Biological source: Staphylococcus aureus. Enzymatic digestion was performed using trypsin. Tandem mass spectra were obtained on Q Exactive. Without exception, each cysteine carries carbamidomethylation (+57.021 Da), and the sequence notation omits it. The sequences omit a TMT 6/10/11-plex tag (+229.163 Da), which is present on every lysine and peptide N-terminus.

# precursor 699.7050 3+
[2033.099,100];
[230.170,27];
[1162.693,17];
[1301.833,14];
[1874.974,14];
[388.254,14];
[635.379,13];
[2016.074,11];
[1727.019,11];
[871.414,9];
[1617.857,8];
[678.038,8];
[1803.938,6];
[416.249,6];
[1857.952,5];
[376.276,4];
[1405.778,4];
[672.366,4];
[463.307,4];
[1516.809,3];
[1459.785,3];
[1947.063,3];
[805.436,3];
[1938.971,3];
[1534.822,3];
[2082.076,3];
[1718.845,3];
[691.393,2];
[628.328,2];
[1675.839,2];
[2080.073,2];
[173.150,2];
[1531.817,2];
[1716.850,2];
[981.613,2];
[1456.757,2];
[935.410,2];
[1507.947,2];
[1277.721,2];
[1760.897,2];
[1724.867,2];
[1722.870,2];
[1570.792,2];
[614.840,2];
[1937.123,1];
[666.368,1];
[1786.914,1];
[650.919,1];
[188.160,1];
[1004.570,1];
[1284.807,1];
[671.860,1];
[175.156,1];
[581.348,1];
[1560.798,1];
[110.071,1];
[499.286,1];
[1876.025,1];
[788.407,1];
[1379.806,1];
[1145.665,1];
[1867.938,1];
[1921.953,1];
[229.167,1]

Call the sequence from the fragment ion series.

Neutral mass 2096.093 Da (precursor m/z 699.7050, 3+).

Here is the y series, read from the C-terminus and starting from water plus a proton (19.018):
y1 376.276: +357.258 = K(+229.16)
y2 463.307: +87.031 = S
y4 691.393: +228.086 = possibly M + P, or N + N (order not shown)
y5 805.436: +114.043 = N
y6 1162.693: +357.257 = K(+229.16)
y7 1277.721: +115.028 = D
y8 1405.778: +128.057 = Q
y9 1534.822: +129.044 = E
Intact peptide (MH+) less the final y ion: 562.28 = possibly M(+15.99) + W, after taking off the terminal +229.16 (order not shown)

From a start of one proton (1.007), the b ions read from the N-terminal end:
b1 416.249: +415.242 = W with the terminal +229.16
b(n) 935.410: +519.161 = a stretch of undetermined residues

Across the two ladders, b 416.249 to the complement of y 1534.822: 147.04 = M(+15.99)

What the steps support is WM[Oxidation]EQDKN<228.086>SK; they leave the rest open.

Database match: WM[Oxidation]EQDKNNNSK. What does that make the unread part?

228.086 = NN (calculated 228.086)
Calculated mass 2096.093 Da; observed 2096.093 Da.

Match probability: 99%
Peak identities:
- intact tag, 230.170
- y6, 1162.693
- a1, 388.254
- b5-CH4SO, 871.414
- y10-CH4SO, 1617.857
- b1, 416.249
- y1, 376.276
- y8, 1405.778
- y2, 463.307
- y9-H2O, 1516.809
- y5, 805.436
- y9, 1534.822
- y4, 691.393
- b3-CH4SO, 628.328
- b8-CH4SO, 1456.757
- b5, 935.410
- y7, 1277.721
- b9-CH4SO, 1570.792
- b2-CH4SO, 499.286
- y5-NH3, 788.407
- y6-NH3, 1145.665